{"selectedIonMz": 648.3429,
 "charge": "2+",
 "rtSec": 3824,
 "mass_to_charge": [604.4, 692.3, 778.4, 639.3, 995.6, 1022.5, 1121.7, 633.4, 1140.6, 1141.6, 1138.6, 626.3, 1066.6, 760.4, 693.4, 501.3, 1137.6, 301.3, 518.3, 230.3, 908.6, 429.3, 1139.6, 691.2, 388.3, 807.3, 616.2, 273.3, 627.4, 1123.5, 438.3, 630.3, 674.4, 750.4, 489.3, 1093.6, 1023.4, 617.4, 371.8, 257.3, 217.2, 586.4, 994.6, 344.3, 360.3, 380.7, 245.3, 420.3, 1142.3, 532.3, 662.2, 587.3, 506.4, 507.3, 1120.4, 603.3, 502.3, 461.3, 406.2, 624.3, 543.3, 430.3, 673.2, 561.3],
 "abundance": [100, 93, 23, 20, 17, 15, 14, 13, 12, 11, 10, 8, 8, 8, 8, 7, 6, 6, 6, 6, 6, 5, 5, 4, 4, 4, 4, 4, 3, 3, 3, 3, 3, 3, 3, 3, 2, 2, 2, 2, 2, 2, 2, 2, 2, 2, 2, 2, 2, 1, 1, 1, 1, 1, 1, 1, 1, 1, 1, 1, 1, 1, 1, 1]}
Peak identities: y4 518.3, y6 +SS 692.3, y7 +D 807.3, y8 +T 908.6, y9 +S 995.6, b1 +(+229.16)-A 301.3, b2 +S 388.3, b3 +T 489.3, b4 +D 604.4, b6 +SS 778.4, b8 +PF 1022.5, b9 +V 1121.7, y4-NH3 501.3, b6-H2O 760.4, a1 273.3, a6 750.4, a9 1093.6, prec-H2O++ 639.3, y4-NH3 isotope 502.3, y6 isotope 693.4, b8 isotope 1023.4
Interpretation: (+229.16)-ASTDSSPFVR
Chance of being right: 0.99
Other contenders: none found
Modifications: a TMT 6/10/11-plex tag on the N-terminus | Explained intensity: 70% | Bond coverage: 7 of 9 | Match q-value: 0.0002 | Source protein: AP-3 complex subunit beta (PAPYR_3863, A0ABQ8URH9) | Location: 132-141 | Stretches of unproven order: P7-F8

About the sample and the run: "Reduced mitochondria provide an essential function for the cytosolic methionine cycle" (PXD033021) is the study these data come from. Species sampled: Paratrimastix pyriformis. The sample: material: cells; tmt channels: differential centrifugation subcellular fractions (LOPIT). The sample was digested using trypsin. Fragment spectra were generated by CID and measured on Orbitrap Fusion. Fragment m/z values are accurate only to about 0.5.